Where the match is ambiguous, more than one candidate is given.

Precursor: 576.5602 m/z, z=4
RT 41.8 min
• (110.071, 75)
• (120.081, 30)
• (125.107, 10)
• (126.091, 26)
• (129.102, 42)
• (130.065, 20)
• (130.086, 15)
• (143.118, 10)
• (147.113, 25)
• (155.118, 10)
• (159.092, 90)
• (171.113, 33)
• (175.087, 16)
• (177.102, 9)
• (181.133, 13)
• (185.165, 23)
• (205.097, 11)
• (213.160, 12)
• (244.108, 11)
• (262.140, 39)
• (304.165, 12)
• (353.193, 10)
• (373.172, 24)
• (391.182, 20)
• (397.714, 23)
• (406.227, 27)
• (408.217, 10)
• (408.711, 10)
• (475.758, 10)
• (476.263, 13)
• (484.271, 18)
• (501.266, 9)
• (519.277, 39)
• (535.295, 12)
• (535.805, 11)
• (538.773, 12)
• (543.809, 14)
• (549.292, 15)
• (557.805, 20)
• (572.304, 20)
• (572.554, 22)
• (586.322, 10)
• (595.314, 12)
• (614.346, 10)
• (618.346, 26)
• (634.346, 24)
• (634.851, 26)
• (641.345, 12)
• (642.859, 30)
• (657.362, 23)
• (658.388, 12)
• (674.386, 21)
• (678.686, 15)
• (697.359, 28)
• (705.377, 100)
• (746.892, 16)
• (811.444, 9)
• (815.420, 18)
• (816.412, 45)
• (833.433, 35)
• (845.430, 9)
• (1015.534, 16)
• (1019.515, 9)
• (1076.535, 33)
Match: (+42.01)-KVSFVAHVGFLGWQSVKEDK, 90%
Mods: acetylation on the N-terminus
Calculated monoisotopic mass: 2302.2110 Da
Error: +0.3 ppm
Explained intensity: 84%
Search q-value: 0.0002
Order taken from the database: S3-A6
Fragment annotation: 110.071 [immonium H]; 120.081 [immonium F]; 129.102 [y1-H2O]; 130.086 [y1-NH3]; 143.118 [a1]; 147.113 [y1]; 159.092 [immonium W]; 171.113 [b1]; 177.102 [internal GF-CO]; 205.097 [internal GF]; 244.108 [internal GW]; 262.140 [y2]; 304.165 [internal VGF]; 353.193 [y6^2]; 373.172 [y3-H2O]; 391.182 [y3]; 397.714 [b7-NH3^2]; 406.227 [b7^2]; 408.217 [y7-H2O^2]; 408.711 [y7-NH3^2]; 475.758 [b9-NH3^2]; 484.271 [b9^2]; 501.266 [y4-H2O]; 519.277 [y4]; 538.773 [y9^2]; 549.292 [b10-NH3^2]; 557.805 [b10^2]; 572.304 [parent-NH3^4]; 572.554 [parent-NH3^4 13C]; 586.322 [b5-NH3]; 595.314 [y10^2]; 614.346 [b11^2]; 618.346 [y5]; 634.346 [b12-NH3^2]; 634.851 [b12-NH3^2 13C]; 642.859 [b12^2]; 657.362 [b6-NH3]; 674.386 [b6]; 678.686 [y18^3]; 697.359 [y12^2]; 705.377 [y6]; 746.892 [y13^2]; 811.444 [b7]; 815.420 [y14^2]; 816.412 [y7-NH3]; 833.433 [y7]; 1019.515 [y8]; 1076.535 [y9]

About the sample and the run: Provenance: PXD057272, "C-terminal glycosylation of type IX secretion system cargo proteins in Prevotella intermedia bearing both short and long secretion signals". The origin of the sample is Prevotella intermedia ATCC 25611 = DSM 20706. The protease used was trypsin. MS used: Orbitrap Fusion Lumos.